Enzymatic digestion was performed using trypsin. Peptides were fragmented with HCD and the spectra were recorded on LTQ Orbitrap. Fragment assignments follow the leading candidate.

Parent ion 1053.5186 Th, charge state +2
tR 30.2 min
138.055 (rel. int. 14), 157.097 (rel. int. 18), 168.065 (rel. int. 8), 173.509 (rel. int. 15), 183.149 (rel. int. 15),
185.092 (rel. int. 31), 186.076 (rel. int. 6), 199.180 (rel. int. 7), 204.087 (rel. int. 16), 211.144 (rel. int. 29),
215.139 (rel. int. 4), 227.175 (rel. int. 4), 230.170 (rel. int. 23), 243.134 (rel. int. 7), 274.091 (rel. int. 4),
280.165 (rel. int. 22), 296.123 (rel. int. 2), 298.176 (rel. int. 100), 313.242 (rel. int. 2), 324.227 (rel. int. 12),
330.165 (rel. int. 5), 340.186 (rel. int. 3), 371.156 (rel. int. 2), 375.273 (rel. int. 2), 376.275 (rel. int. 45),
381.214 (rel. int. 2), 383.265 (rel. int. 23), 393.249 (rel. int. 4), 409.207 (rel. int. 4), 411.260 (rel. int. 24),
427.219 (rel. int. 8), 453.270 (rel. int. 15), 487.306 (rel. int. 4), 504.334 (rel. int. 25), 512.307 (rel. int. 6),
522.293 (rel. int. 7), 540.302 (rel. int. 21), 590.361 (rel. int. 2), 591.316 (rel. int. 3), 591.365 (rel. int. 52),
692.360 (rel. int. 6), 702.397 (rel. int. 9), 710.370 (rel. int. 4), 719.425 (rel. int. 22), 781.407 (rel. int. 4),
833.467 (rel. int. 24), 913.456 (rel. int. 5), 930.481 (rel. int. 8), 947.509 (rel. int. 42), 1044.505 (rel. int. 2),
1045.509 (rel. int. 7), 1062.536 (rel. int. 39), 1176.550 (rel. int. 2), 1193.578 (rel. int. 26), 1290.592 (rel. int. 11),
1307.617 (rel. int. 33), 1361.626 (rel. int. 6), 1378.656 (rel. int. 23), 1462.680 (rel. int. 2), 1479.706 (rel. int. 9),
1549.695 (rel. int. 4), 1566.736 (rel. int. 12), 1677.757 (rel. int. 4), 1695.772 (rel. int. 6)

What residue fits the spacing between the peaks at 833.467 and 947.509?
Spacing 114.042 -> asparagine (N), residue mass 114.043.

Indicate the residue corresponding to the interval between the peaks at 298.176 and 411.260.
Gap: 113.084 | Match: leucine or isoleucine (L/I) | Residue mass: 113.084

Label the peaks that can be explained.
157.10 [a(2)], 183.15 [PL-CO internal], 185.09 [b(2)], 199.18 [LI-CO internal], 211.14 [PL internal], 215.14 [IE-CO internal], 227.18 [LI internal], 230.17 [whole tag], 243.13 [IE internal], 280.17 [b(3)-H2O], 298.18 [b(3)], 324.23 [PLI internal], 330.17 [IES internal], 376.28 [y(1)], 383.27 [a(4)], 393.25 [b(4)-H2O], 411.26 [b(4)], 453.27 [PLIE internal], 487.31 [y(2)-NH3], 504.33 [y(2)], 512.31 [a(5)], 522.29 [b(5)-H2O], 540.30 [b(5)], 591.37 [y(3)], 702.40 [y(4)-NH3], 710.37 [b(7)-H2O], 719.43 [y(4)], 781.41 [b(8)-H2O], 833.47 [y(5)], 913.46 [b(9)], 930.48 [y(6)-NH3], 947.51 [y(6)], 1044.51 [b(10)], 1045.51 [y(7)-NH3], 1062.54 [y(7)], 1176.55 [y(8)-NH3], 1193.58 [y(8)], 1290.59 [y(9)-NH3], 1307.62 [y(9)], 1361.63 [y(10)-NH3], 1378.66 [y(10)], 1462.68 [y(11)-NH3], 1479.71 [y(11)], 1566.74 [y(12)], 1677.76 [y(13)-H2O], 1695.77 [y(13)]

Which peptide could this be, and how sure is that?
SPLIESTANMDNNQSQK[TMT6plex]
Probability: 99%

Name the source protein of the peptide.
Protein phosphatase 1 regulatory subunit 12A (PPP1R12A, O14974), residues 299 to 315.

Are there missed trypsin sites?
None present.

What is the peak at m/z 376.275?
It is y(1) at m/z 376.275: the last residue (K), charge 1+.

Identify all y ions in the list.
y1, y2, y3, y4, y5, y6, y7, y8, y9, y10, y11, y12 and y13.